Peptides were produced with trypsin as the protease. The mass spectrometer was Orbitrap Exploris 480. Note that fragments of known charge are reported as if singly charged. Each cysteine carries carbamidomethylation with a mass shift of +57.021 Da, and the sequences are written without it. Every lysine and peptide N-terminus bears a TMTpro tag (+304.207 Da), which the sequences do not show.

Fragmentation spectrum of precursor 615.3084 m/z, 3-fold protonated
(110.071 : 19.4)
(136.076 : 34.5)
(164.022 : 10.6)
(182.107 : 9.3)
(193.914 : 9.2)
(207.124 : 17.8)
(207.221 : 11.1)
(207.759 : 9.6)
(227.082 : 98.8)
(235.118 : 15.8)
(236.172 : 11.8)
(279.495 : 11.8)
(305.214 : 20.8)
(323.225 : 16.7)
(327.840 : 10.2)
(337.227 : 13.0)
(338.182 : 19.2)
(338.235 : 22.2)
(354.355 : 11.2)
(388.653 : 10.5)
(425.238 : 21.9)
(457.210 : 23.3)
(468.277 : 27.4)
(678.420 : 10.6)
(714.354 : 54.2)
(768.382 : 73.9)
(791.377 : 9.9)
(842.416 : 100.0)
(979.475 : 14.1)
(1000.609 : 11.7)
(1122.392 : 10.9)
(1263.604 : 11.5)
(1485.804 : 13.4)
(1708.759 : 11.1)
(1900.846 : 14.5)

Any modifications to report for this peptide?
No reportable modification.

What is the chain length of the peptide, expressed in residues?
The peptide has 13 residues.

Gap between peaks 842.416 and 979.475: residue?
The distance between the peaks is 137.059, which fits the residue mass of histidine (H), 137.059.

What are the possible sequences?
YGENPHQSAAFYR (99%)

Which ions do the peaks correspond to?
338.182 [y2 +YR], 714.354 [y6], 842.416 [y7 +Q], 979.475 [y8 +H], 468.277 [b1 +Y], 768.382 [b4 +GEN], 207.124 [int PH-CO], 235.118 [int PH], 110.071 [immonium H], 136.076 [immonium Y], 305.214 [intact tag]